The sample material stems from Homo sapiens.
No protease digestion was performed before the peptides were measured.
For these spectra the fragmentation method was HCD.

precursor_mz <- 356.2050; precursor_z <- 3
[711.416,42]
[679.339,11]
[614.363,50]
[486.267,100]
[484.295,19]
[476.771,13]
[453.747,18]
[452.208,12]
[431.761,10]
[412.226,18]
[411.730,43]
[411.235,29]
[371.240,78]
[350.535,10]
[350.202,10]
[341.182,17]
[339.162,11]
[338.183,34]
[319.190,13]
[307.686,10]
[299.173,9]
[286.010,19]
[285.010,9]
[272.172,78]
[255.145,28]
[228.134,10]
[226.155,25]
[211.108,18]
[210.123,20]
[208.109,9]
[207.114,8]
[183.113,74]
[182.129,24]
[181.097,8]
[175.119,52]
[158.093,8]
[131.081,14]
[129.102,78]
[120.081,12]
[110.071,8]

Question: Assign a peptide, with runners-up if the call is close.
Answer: QVQPKDVPR 0.99

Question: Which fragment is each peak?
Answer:
486.267  y(4)
272.172  y(2)
371.240  y(3)
175.119  y(1)
614.363  y(5)
411.730  y(7)-NH3++
711.416  y(6)
338.183  b(3)-H2O
411.235  y(7)-H2O++
255.145  y(2)-NH3
226.155  int(PK)
210.123  b(2)-H2O
211.108  b(2)-NH3
341.182  int(PKD)
679.339  b(6)-NH3
307.686  y(5)++
350.535  precursor-H2O+++ M+1
350.202  precursor-H2O+++
228.134  b(2)
299.173  y(5)-NH3++
158.093  y(1)-NH3

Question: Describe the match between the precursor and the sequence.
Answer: Calc. m/z 356.2050, error +0.1 ppm.

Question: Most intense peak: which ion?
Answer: m/z 486.267 is labelled y(4), which refers to the last 4 residues (DVPR), charge 1+.